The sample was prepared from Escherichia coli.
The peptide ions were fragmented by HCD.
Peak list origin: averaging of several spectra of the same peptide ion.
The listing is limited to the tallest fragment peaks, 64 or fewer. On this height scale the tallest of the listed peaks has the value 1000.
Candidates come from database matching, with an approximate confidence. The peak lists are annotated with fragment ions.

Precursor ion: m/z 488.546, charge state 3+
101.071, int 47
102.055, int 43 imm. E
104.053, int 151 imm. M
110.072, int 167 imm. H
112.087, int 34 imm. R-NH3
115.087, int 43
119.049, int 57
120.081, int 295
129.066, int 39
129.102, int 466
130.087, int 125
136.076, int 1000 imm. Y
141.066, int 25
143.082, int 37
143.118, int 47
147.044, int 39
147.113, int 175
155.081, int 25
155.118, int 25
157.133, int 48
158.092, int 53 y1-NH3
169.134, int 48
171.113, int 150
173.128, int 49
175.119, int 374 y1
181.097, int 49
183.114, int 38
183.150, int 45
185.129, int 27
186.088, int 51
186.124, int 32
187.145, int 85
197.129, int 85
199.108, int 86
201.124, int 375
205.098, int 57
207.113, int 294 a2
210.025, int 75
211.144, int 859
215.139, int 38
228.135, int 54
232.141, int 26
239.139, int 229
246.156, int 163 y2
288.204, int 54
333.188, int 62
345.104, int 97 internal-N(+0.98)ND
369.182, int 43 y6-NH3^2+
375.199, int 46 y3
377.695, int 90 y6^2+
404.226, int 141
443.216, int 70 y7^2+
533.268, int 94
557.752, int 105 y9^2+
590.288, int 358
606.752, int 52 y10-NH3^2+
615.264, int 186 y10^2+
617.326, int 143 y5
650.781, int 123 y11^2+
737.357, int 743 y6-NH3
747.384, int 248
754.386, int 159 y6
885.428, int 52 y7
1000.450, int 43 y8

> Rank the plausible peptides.
YAN(+0.98)NDMHELEAR
Estimated probability: 0.90
Alternative assignments: YANN(+0.98)DMHELEAR (0.05)
The site of the modification is ambiguous.

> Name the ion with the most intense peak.
You are looking at imm. Y at m/z 136.076, which corresponds to the immonium ion of tyrosine.

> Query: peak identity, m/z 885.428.
The ion y7 gives the peak at m/z 885.428; it corresponds to the last 7 residues (MHELEAR), charge 1+.